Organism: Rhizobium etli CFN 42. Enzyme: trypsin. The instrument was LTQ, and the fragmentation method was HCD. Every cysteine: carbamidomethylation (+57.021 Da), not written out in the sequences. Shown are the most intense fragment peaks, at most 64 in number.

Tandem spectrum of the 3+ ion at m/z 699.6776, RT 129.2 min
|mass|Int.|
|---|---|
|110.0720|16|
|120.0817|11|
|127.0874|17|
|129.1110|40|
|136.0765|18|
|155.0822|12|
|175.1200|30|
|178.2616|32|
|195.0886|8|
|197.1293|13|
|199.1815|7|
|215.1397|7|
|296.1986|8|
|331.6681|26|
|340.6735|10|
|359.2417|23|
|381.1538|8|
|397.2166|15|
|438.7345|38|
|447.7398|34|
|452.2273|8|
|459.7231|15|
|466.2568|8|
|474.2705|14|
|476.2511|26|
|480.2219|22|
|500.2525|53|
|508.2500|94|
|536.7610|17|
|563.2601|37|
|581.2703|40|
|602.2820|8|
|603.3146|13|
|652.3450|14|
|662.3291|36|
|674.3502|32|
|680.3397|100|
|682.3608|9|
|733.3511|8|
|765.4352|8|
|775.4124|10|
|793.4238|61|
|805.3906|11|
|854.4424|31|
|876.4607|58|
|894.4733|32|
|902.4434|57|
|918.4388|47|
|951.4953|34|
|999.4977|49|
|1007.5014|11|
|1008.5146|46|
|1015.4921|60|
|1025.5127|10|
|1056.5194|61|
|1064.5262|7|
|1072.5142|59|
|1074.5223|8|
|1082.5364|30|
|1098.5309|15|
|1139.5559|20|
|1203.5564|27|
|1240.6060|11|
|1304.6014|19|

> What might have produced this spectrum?
1) HGGEVTVLTMGPPM(ox)AEDALR (confidence 99%)

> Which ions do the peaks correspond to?
680.3397: b7
508.2500: y9++
793.4238: b8
1015.4921: y9
1072.5142: y10
876.4607: b9-H2O
918.4388: y8
1008.5146: y10-CH4SO
581.2703: b6
438.7345: b9-H2O++
563.2601: b6-H2O
662.3291: b7-H2O
951.4953: y9-CH4SO
447.7398: b9++
894.4733: b9
674.3502: y6
854.4424: y8-CH4SO
1082.5364: b11
175.1200: y1
1203.5564: y11
476.2511: y9-CH4SO++
331.6681: b7-H2O++
359.2417: y3
480.2219: b5
1139.5559: y11-CH4SO
1304.6014: y12
536.7610: y10++
127.0874: int(GP-CO)
110.0720: Imm-H
459.7231: y8++
397.2166: b8++
474.2705: y4
652.3450: a7
603.3146: y5
197.1293: int(LT-H2O)
155.0822: int(GP)
1007.5014: b10-H2O
1240.6060: y12-CH4SO
340.6735: b7++
775.4124: b8-H2O
1025.5127: b10
195.0886: b2
602.2820: y11++
381.1538: b4
452.2273: a5
1064.5262: b11-H2O
215.1397: int(LT)

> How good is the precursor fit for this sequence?
That is an error of +3.8 ppm, since the calculated m/z is 699.6750.

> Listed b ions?
b2, b4, b5, b6, b7, b8, b9, b10 and b11.